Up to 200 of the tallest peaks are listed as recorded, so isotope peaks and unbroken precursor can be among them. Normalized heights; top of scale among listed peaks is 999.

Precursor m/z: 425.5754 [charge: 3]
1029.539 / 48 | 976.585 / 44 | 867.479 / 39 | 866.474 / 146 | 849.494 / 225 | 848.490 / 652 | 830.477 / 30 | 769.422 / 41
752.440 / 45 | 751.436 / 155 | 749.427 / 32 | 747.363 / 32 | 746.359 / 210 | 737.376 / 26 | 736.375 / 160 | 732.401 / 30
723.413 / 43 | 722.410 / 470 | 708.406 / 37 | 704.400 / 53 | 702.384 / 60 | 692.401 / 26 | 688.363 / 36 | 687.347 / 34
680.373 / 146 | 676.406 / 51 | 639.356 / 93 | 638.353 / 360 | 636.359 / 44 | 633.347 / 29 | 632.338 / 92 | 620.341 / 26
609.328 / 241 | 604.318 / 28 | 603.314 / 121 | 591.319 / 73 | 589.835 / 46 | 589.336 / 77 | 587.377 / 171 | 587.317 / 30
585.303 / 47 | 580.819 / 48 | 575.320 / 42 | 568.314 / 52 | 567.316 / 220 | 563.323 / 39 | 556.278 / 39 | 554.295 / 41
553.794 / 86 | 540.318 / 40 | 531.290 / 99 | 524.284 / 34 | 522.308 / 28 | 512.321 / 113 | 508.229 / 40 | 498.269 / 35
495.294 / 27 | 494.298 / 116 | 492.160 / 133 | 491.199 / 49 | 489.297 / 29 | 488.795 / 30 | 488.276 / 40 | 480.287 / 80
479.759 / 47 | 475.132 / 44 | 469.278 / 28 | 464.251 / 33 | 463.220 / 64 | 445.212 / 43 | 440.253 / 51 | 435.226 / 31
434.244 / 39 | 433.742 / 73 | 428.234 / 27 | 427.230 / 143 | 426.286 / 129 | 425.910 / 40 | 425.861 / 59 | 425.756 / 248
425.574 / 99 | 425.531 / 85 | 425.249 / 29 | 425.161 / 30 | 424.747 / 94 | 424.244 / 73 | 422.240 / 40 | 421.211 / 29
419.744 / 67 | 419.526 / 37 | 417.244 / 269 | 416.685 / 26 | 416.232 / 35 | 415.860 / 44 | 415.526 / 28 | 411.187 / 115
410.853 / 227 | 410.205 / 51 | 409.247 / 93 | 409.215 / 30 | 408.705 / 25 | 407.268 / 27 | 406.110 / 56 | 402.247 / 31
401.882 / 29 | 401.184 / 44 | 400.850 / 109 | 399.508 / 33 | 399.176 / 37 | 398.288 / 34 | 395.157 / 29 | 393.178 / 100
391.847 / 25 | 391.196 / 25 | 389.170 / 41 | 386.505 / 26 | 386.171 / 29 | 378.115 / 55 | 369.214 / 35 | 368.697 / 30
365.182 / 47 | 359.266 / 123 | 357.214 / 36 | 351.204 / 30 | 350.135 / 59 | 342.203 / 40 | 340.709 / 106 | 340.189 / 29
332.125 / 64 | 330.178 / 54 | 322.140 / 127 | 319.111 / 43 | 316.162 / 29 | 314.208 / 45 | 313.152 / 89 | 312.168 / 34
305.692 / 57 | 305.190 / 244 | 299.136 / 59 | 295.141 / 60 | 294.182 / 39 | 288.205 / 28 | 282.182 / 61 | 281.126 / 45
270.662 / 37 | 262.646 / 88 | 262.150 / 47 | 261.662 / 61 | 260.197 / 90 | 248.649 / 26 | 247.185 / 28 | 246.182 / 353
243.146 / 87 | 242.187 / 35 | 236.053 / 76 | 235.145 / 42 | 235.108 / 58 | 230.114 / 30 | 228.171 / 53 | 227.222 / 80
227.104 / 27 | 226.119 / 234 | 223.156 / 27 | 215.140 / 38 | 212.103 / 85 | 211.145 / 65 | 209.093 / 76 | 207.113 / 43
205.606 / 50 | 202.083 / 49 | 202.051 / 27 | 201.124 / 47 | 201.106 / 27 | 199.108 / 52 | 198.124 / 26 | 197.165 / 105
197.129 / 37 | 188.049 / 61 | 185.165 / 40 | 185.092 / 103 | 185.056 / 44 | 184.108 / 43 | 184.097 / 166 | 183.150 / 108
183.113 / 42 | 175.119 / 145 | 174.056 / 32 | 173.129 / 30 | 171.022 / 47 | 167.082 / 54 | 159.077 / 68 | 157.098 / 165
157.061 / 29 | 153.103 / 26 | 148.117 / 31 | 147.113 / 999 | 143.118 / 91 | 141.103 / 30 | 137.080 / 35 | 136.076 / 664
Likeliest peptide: PSNKPLASAYVK (99%)
Modified residues: none; Molecular formula: C58H95N15O17; Calculated monoisotopic mass: 1273.7030 Da; Protein: Vitellogenin 2 (vtg2, Q1MTC4); Protein positions: 721-732; Observed mass: 1273.704 Da; Specificity: one end was not made by the enzyme
Interpreted peaks:
  147.113 y1
  136.076 Imm-Y
  848.490 y8
  638.353 y6
  246.182 y2
  849.494 y8+i
  567.316 y5
  157.098 a2
  751.436 y7
  866.474 b9
  427.230 b4
  322.140 internal SAY
  603.314 internal PLASAY
  183.150 internal PL-28
  185.092 b2
  393.178 internal ASAY
  425.574 prec(3+)
  639.356 y6+i
  409.247 y3
  262.646 b5(2+)
  243.146 internal NK
  212.103 internal ASA-18
  480.287 y4
  589.336 y11(2+)
  433.742 b9(2+)
  159.077 internal AS
  211.145 internal PL
  282.182 internal PLA
  299.136 b3
  235.108 internal AY
  330.178 internal SNK
  167.082 b2-18
  228.171 y2-18
  568.314 y5+i
  410.205 b4-17
  440.253 internal PLASA
  205.606 b4-17(2+)
  202.083 internal SN
  1029.539 b10
  580.819 y11-17(2+)
  589.835 y11(2+)+i
  752.440 y7+i
  281.126 b3-18
  976.585 y9
  207.113 internal AY-28
  425.910 prec(3+)+i
  867.479 b9+i
  434.244 b9(2+)+i
  708.406 b7
  369.214 internal PLAS
  416.232 y8-17(2+)
  137.080 Imm-Y+i
  524.284 b5
  312.168 internal SNK-18
  148.117 y1+i
  230.114 internal ASA
  830.477 y8-18
  488.795 y9(2+)
  421.211 internal SAYV
  489.297 y9(2+)+i
  247.185 y2+i
  604.318 internal PLASAY+i
  428.234 b4+i
  620.341 b6-17

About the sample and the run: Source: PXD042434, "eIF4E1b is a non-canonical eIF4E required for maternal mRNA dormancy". Species: Danio rerio. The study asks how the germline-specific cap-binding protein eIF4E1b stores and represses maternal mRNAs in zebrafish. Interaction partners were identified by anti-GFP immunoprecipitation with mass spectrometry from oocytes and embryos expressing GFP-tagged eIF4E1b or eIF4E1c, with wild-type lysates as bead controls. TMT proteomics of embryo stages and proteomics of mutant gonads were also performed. The protease used was trypsin. Fragmentation used: HCD.